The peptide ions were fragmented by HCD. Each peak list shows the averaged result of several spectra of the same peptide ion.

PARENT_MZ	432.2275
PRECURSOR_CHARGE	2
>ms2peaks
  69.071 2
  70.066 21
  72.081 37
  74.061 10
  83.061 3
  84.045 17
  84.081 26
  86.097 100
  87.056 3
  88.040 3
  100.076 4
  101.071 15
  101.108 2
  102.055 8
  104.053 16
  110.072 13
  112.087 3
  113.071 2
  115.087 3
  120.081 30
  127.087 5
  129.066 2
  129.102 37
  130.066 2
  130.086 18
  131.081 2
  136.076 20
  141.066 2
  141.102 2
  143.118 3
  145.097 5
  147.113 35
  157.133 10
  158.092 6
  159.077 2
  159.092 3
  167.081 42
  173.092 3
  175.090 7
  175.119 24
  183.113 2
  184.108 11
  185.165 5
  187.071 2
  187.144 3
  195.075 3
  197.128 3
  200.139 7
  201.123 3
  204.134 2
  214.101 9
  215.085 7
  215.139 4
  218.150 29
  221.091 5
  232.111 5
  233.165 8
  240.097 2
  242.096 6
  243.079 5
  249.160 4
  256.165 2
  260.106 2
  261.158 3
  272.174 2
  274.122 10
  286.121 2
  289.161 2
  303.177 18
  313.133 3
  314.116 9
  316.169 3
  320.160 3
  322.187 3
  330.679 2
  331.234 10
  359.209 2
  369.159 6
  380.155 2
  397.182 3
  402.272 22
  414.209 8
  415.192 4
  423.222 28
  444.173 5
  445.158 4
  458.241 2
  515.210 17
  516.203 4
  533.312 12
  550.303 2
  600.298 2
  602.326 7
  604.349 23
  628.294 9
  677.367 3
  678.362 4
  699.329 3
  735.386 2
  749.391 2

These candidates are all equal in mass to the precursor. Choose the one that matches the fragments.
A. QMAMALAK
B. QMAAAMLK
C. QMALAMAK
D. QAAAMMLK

A, sequence QMAMALAK.

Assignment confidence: 99%
Explained peaks: 86.097 -> immonium L/I, 129.102 -> y1-18, 147.113 -> y1, 218.150 -> y2, 423.222 -> precursor-18(2+), 84.081 -> immonium K-17, 604.349 -> y6, 402.272 -> y4, 130.086 -> y1-17, 515.210 -> b5-18, 84.045 -> immonium Q-17, 104.053 -> immonium M, 101.071 -> a1, 533.312 -> y5, 331.234 -> y3, 274.122 -> internal AMA, 314.116 -> b3-17, 628.294 -> b6-18, 200.139 -> y2-18, 242.096 -> b2-18, 232.111 -> a2, 243.079 -> b2-17, 444.173 -> b4-18, 445.158 -> b4-17, 316.169 -> internal MAL, 201.123 -> y2-17, 313.133 -> b3-18, 699.329 -> b7-18, 101.108 -> immonium K, 735.386 -> y7, 256.165 -> internal ALA, 260.106 -> b2